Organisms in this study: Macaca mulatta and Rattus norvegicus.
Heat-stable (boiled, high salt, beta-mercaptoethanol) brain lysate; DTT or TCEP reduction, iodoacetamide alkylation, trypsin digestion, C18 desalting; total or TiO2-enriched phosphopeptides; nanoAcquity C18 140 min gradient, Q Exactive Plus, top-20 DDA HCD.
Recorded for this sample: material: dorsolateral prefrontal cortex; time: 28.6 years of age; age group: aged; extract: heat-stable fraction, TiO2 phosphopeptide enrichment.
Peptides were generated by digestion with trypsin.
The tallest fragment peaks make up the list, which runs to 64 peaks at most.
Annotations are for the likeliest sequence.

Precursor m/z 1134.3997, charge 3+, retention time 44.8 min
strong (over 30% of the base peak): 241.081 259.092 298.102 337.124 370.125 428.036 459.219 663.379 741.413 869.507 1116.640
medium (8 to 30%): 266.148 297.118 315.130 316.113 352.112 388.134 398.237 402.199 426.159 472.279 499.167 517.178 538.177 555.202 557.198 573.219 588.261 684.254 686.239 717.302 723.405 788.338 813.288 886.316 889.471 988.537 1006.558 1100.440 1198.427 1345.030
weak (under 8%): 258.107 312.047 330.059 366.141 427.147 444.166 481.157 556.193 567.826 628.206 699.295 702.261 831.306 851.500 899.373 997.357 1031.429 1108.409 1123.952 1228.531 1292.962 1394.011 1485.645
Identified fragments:
mz,ion
557.198,y5
686.239,y6 +E
886.316,y8 +AE
259.092,b2 +EE
388.134,b3 +E
517.178,b4 +E
702.261,b6 +GQ
831.306,b7 +E
402.199,y4-H3PO4
459.219,y5-H3PO4
588.261,y6-H3PO4
717.302,y7-H3PO4
788.338,y8-H3PO4
997.357,y9-NH3
1031.429,y10-H3PO4
1198.427,y11-H3PO4
1394.011,y25-H3PO4++
241.081,b2-H2O
370.125,b3-H2O
499.167,b4-H2O
556.193,b5-H2O
684.254,b6-H2O
813.288,b7-H2O
258.107,internal QE
297.118,internal EGQ-H2O
298.102,internal EEG-H2O
315.130,internal EGQ
316.113,internal EEG
Suggested sequence: EEEEGQEEEEEEEDEGAKS[Phospho]DQAEEGGS[Phospho]EK, probability 0.90
Theoretical neutral mass: 3400.1672 Da
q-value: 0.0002
Precursor neutral mass: 3400.177 Da